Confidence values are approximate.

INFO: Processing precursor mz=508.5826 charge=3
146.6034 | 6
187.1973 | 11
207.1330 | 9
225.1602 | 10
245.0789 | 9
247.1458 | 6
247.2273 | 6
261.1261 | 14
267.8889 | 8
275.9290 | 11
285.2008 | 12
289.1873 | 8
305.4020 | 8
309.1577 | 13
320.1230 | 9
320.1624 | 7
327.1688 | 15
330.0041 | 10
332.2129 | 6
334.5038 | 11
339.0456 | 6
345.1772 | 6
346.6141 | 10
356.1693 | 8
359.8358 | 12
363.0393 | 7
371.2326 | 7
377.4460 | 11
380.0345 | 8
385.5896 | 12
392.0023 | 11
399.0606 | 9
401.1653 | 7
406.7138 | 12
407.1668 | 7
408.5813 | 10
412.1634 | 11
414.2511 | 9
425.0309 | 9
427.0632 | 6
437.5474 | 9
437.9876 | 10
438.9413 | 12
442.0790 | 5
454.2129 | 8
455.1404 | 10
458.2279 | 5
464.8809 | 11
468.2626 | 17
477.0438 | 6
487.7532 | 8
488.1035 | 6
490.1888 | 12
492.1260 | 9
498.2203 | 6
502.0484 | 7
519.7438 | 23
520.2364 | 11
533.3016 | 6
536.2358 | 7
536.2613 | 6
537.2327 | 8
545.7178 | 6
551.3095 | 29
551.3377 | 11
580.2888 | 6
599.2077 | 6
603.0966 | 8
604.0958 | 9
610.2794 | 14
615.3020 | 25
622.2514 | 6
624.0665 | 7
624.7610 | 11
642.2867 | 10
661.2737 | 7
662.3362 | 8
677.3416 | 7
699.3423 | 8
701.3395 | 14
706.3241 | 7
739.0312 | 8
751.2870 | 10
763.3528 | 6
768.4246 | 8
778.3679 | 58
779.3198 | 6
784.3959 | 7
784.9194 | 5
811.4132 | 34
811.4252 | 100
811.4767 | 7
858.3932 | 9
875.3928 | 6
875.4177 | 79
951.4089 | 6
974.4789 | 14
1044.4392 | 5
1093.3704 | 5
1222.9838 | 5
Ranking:
1. IKEDYPYM[Oxidation]HGVR (prob. 99%)
Calculated mass: 1522.7238 Da; Precursor error: +1.4 ppm; Bonds covered: 6 of 11; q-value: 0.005
What each peak is: 225.1602 b2-NH3, 371.2326 b3, 468.2626 y4, 519.7438 y8++, 615.3020 y5, 778.3679 y6, 811.4252 y7-CH4SO, 858.3932 y7-NH3, 875.4177 y7, 974.4789 y8-CH4SO

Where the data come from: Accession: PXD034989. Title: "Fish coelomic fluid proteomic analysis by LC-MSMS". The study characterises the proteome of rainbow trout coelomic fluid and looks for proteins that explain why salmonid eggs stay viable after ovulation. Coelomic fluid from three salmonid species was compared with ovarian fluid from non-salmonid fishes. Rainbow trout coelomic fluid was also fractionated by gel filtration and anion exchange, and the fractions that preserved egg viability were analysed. The enzyme used for digestion was trypsin. These spectra were measured on timsTOF Pro.